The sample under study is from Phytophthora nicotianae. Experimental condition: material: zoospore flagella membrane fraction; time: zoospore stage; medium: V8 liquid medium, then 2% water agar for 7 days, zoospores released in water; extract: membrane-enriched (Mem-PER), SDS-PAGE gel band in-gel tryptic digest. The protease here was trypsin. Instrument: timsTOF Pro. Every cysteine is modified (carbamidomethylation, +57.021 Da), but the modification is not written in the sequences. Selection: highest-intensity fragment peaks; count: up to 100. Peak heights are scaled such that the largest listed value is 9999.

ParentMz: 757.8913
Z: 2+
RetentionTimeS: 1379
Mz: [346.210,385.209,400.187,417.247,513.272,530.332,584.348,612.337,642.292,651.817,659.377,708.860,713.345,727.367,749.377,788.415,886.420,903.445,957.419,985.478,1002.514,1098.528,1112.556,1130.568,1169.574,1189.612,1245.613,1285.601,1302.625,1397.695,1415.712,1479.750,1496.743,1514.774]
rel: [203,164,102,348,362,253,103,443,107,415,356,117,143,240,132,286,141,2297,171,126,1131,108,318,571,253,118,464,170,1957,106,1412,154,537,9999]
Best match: VIGDQVDEELAAQK [0.99]
Modifications: none
Mass error: +3.7 ppm
Intensity explained: 94%
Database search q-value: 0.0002
Observed mass: 1513.768 Da
Order not fixed by the main ion series: A12-K14
Peaks accounted for:
y3: 346.210
b4: 385.209
int. GDQV: 400.187
y4: 417.247
b5: 513.272
y5: 530.332
b6: 612.337
y12^2+: 651.817
y6: 659.377
b7: 727.367
p-17^2+: 749.377
y7: 788.415
y8-17: 886.420
y8: 903.445
y9-17: 985.478
y9: 1002.514
b10: 1098.528
y10-18: 1112.556
y10: 1130.568
b11: 1169.574
y11: 1245.613
y12-17: 1285.601
y12: 1302.625
y13-18: 1397.695
y13: 1415.712
p: 1514.774